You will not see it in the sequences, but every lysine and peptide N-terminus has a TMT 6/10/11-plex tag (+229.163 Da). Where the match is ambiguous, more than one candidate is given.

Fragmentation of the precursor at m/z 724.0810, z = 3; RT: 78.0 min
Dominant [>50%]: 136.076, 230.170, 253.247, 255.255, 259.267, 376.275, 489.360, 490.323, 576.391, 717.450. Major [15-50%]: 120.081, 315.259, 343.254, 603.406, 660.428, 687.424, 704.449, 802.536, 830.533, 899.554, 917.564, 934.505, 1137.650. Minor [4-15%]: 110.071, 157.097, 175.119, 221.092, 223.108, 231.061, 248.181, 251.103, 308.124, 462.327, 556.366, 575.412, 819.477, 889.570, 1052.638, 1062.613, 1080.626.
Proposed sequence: LFIGGLSYGVDDQSLK
Probability: 99%
Molecular formula: C94[13C]8H162N20[15N]2O29; Calculated mass: 2169.2087 Da; Source protein: Glycine-rich RNA-binding protein (KIW84_052975, P93486); Taxon: Pisum sativum; Observed mass: 2169.221 Da; Stretches of unproven order: none
Assigned peaks:
y1: 376.275
y2: 489.360
y3: 576.391
y4: 704.449
y5: 819.477
y6: 934.505
b1: 343.254
b2: 490.323
b3: 603.406
b4: 660.428
b5: 717.450
b6: 830.533
b7: 917.564
b8: 1080.626
b9: 1137.650
y4-NH3: 687.424
b7-H2O: 899.554
b8-H2O: 1062.613
a1: 315.259
a2: 462.327
a3: 575.412
a6: 802.536
a7: 889.570
a8: 1052.638
internal GV: 157.097
internal YG: 221.092
internal SY-CO: 223.108
internal DD: 231.061
internal SY: 251.103
internal SYG: 308.124
F immonium: 120.081
Y immonium: 136.076
tag ion: 230.170

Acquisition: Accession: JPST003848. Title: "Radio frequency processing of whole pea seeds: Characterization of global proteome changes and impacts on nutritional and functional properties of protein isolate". Source species: Lathyrus oleraceus subsp. oleraceus. Conditions of this sample: material: seed protein isolate. Digest: trypsin. Mass spectrometer used: Q Exactive.